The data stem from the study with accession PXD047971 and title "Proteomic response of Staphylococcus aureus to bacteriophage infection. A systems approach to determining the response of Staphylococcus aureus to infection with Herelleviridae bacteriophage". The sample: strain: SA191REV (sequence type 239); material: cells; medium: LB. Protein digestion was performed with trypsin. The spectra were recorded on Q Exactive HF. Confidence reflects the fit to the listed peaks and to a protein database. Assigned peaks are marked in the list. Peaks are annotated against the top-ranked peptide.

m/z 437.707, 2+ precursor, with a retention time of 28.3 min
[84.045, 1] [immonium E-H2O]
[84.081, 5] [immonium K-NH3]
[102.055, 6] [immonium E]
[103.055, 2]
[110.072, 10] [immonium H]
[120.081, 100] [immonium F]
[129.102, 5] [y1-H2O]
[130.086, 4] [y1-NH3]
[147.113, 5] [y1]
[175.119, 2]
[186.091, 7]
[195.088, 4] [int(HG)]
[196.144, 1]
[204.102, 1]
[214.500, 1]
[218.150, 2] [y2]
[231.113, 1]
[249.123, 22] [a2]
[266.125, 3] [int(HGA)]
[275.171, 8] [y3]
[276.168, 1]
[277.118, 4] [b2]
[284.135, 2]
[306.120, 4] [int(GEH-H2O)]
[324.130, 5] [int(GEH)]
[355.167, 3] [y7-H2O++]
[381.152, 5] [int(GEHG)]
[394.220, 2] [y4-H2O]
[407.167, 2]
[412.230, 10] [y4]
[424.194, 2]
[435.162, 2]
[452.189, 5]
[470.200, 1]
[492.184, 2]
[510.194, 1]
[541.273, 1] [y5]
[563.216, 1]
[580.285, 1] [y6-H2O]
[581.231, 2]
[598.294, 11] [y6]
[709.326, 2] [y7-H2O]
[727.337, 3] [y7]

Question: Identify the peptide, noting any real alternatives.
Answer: FEGEHGAK (prob. 99%)